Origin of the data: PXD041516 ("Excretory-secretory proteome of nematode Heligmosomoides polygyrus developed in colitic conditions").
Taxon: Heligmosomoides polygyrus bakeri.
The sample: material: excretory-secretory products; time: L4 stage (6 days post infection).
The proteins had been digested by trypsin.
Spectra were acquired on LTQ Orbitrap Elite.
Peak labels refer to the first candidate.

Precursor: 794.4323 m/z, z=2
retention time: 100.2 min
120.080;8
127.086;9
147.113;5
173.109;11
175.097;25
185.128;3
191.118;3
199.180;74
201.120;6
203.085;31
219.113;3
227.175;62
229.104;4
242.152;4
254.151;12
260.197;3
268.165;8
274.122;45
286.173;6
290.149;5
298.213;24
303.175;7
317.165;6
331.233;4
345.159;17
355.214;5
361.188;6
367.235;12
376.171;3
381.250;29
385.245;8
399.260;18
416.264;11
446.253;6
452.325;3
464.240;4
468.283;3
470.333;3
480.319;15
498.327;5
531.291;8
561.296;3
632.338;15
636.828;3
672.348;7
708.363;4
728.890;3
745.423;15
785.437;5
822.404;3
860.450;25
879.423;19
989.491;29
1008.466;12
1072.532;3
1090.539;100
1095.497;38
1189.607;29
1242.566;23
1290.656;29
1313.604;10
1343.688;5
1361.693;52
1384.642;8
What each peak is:
185.128: internal IA
199.180: a2
227.175: b2
242.152: internal IQ
298.213: b3
303.175: y2
381.250: b4-H2O
385.245: internal IATV
399.260: b4
416.264: y3
470.333: a5
480.319: b5-H2O
498.327: b5
531.291: y4
632.338: y5
636.828: y11-H2O 2+
672.348: y12-H2O 2+
728.890: y13-H2O 2+
745.423: y6
785.437: precursor-H2O 2+
860.450: y7
989.491: y8
1072.532: y9-H2O
1090.539: y9
1189.607: y10
1290.656: y11
1343.688: y12-H2O
1361.693: y12
Sequences that fit:
#1 IIATVTEDLTDIQR (0.99)
PTMs: none; Molecular formula: C68H118N18O25; Theoretical neutral mass: 1586.8516 Da; Precursor mass error: -0.9 ppm; Intensity explained: 61%; Bonds covered: 11 of 13; Protein match: TEP1-F (HPBE_LOCUS11387, A0A3P7YK03); Protein positions: 363-376; Precursor neutral mass: 1586.850 Da; Residues whose order the peaks leave open: Q13-R14